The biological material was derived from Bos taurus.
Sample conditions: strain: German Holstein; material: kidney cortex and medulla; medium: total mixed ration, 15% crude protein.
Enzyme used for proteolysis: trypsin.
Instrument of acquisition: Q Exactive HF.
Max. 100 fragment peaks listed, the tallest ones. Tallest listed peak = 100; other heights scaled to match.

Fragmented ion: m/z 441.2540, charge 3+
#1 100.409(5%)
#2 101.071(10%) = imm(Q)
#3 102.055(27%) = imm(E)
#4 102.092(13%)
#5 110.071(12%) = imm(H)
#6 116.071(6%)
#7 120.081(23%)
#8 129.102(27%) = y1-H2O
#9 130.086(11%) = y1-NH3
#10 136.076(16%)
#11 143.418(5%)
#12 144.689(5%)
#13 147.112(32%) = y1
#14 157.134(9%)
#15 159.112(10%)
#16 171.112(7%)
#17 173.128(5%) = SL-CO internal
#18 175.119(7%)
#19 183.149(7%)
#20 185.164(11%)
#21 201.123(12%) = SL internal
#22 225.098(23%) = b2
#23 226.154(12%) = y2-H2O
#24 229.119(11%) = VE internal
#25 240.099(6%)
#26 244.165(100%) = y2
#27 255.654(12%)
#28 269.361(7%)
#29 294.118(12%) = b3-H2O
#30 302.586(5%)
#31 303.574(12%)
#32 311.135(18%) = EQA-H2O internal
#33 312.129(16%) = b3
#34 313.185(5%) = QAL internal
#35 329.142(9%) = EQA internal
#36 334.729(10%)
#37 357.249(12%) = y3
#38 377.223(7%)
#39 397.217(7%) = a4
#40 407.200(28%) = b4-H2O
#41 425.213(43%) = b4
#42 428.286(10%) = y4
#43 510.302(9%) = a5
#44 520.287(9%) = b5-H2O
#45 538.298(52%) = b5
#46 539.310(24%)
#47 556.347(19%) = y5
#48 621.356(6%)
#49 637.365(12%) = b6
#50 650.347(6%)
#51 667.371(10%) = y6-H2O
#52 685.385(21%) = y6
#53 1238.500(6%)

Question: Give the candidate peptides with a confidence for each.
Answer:
1. SHSLLVEQALPK	99%

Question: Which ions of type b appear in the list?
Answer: b2, b3, b4, b5 and b6.

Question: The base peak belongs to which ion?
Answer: The ion at m/z 244.165 is y2, corresponding to the last 2 residues (PK), charge 1+.

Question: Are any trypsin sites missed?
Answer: None were missed.

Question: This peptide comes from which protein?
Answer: 5'-nucleotidase (LOC534181, A0A3Q1MUV7), residues 182 to 193; it is shared, with other genes numbering 1.